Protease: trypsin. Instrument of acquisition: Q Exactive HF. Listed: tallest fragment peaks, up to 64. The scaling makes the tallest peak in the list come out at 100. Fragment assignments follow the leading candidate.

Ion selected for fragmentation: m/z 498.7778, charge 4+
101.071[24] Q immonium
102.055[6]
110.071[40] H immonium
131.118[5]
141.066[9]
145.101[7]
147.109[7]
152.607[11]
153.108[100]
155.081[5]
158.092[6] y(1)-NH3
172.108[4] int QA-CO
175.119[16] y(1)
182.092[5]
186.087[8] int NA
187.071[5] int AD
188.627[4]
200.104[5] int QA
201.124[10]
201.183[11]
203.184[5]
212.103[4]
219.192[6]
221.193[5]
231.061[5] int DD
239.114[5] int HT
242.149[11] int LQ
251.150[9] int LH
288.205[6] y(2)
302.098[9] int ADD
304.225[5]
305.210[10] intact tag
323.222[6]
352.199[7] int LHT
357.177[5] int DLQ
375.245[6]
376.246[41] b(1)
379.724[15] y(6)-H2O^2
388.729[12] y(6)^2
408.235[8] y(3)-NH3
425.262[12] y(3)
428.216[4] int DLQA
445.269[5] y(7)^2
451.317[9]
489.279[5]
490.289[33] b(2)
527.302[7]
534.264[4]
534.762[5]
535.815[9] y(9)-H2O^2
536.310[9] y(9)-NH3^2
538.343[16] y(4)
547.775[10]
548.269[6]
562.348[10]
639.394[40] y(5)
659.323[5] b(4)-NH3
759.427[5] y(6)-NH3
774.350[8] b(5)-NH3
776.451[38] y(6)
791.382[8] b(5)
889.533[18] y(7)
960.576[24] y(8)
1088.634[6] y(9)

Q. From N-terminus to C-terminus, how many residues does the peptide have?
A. It contains 15 residues.

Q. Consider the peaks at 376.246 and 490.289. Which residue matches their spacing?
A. With a residue mass of 114.043, asparagine (N) matches the gap of 114.043.

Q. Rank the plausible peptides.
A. (+304.21)-ANADDLQALHTLHLR
Conf.: confident, 99%
Could also be: none in contention

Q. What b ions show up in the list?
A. b1, b2 and b5.